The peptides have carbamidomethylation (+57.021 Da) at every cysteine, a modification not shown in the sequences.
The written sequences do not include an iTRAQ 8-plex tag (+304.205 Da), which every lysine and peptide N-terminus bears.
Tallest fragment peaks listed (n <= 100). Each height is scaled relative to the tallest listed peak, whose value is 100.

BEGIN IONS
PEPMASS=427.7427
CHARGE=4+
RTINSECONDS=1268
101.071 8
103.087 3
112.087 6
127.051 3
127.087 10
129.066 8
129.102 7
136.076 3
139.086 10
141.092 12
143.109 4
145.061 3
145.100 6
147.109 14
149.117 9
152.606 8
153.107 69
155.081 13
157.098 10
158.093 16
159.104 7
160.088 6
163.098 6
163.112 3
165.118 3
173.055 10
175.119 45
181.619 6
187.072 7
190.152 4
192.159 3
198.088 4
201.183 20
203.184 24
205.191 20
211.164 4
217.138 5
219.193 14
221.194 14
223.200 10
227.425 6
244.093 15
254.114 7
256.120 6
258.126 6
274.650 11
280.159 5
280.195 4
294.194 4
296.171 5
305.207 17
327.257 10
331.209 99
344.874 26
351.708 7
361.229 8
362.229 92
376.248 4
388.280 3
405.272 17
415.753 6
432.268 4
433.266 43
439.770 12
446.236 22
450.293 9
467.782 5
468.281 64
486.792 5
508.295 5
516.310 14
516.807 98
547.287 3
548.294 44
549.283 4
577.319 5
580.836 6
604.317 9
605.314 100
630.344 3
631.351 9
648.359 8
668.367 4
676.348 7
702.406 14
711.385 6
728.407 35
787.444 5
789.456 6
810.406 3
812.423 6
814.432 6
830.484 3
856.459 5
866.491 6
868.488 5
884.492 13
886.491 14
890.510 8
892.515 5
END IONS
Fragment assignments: 175.119 [y1 +R]; 331.209 [y3 +GV]; 446.236 [y4 +D]; 439.770 [y5++ +K]; 468.281 [y6++ +G]; 516.807 [y7++ +P]; 344.874 [y7+++]; 580.836 [y9++ +GA]; 362.229 [b1 +G]; 433.266 [b2 +A]; 548.294 [b3 +D]; 605.314 [b4 +G]; 676.348 [b5 +A]; 158.093 [y1-NH3]; 508.295 [y7-NH3++]; 812.423 [b7-H2O]; 405.272 [a2]; 577.319 [a4]; 648.359 [a5]; 101.071 [internal GA-CO]; 127.087 [internal PG-CO]; 129.066 [internal GA]; 129.102 [internal GV-CO]; 145.061 [internal DG-CO]; 155.081 [internal PG]; 157.098 [internal GV]; 173.055 [internal DG]; 187.072 [internal AD]; 244.093 [internal ADG]; 702.406 [internal PGKD]; 112.087 [immonium R-NH3]
Top hit: GADGAPGKDGVR (high)
Monoisotopic mass: 1706.9525 Da
Share of listed intensity explained: 58%
Bonds covered: 10 of 11
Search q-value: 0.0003
Precursor neutral mass: 1706.942 Da
Residues the ladder does not order: G10-V11

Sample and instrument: The sample was sourced from Capra hircus. enzyme=trypsin. Spectra from Q Exactive HF.